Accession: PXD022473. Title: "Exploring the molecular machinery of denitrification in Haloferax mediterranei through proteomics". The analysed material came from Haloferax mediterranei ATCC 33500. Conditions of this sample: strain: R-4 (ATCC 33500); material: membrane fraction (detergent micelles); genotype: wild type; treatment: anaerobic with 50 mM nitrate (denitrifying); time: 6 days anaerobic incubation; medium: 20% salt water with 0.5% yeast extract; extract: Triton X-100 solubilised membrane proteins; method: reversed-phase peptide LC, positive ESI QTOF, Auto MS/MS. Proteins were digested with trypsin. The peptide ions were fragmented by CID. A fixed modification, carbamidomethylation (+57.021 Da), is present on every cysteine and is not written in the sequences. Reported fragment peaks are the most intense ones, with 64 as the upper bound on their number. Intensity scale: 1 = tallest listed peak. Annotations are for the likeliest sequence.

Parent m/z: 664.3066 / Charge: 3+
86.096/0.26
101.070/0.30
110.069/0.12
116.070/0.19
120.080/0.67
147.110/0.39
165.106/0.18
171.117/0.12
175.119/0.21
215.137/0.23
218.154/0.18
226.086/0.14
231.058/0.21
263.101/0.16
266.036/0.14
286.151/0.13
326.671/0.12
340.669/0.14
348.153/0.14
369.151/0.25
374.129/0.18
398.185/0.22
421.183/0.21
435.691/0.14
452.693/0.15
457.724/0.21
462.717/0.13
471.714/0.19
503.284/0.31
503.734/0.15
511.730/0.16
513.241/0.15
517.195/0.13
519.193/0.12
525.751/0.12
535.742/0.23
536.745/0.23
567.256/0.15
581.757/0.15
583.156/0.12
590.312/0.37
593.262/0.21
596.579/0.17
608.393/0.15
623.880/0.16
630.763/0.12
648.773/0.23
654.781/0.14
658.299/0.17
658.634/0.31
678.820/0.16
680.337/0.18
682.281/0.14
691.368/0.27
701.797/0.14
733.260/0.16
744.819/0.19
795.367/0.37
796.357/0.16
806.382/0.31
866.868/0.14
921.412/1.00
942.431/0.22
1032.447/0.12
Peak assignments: 147.110 is y1 +K | 218.154 is y2 +A | 503.284 is y5 +GEV | 590.312 is y6 +S | 691.368 is y7 +T | 806.382 is y8 +D | 921.412 is y9 +N(+0.98) | 369.151 is b4 | 567.256 is b6 +PT | 680.337 is b7 +L | 340.669 is b7 2+ | 795.367 is b8 +D | 398.185 is b8 2+ | 942.431 is b9 +F | 471.714 is b9 2+ | 535.742 is b10 2+ +Q | 593.262 is b11 2+ +N(+0.98) | 744.819 is b14 2+ +DTS | 452.693 is y9-NH3 2+ | 1032.447 is y10-NH3 | 462.717 is b9-H2O 2+ | 658.299 is parent-H2O 3+ | 658.634 is parent-NH3 3+ | 215.137 is internal-TL | 263.101 is internal-DF | 86.096 is immonium L/I | 101.070 is immonium Q | 110.069 is immonium H | 120.080 is immonium F
Assignment: GSHSPTLDFQN(+0.98)DTSGEVAK
Estimated confidence: almost certain
Modified residues: deamidation on N11
Monoisotopic mass: 1989.8916 Da
Mass error: +3.2 ppm
Matched intensity: 59%
Backbone bonds with an ion: 12 of 18
From protein: ABC transporter substrate-binding protein (oppA, I3R270)
Residues: 69-87
Organism: Haloferax mediterranei
Measured neutral mass: 1989.898 Da
Stretches of unproven order: G1-S4, P5-T6, G15-V17